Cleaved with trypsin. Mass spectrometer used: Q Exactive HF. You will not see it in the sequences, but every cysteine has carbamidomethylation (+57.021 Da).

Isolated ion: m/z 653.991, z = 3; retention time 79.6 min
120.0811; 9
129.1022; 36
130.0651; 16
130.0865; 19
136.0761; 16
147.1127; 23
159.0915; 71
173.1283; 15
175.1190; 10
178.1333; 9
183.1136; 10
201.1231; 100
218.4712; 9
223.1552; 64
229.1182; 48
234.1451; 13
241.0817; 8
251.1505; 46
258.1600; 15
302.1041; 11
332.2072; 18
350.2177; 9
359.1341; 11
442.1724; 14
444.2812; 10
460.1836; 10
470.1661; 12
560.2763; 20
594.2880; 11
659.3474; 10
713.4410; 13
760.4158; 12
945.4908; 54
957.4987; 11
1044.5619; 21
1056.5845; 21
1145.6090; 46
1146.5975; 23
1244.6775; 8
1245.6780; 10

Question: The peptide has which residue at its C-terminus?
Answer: Lysine [K].

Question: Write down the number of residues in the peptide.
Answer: 17 residues long.

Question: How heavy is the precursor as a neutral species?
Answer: With 1.00728 as the proton mass, (m/z − 1.00728) × 3 = 1958.951 Da.

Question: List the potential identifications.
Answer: VEEGDWVTVGQCRPLSK [0.99]

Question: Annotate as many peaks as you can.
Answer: 129.1022 y1-H2O; 130.0865 y1-NH3; 147.1127 y1; 159.0915 imm W; 201.1231 a2; 229.1182 b2; 234.1451 y2; 359.1341 int(GDW); 444.2812 y4; 760.4158 y6; 945.4908 y8; 1044.5619 y9; 1145.6090 y10; 1244.6775 y11; 1245.6780 y11 M+1

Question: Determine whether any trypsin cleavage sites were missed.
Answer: No.

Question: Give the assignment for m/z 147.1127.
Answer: That peak, m/z 147.1127, is y1: the last residue (K), charge 1+.

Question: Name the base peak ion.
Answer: Identity of m/z 201.1231: a2 - the first 2 residues (VE), charge 1+, minus CO.

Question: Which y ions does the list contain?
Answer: y1, y2, y4, y6, y8, y9, y10 and y11.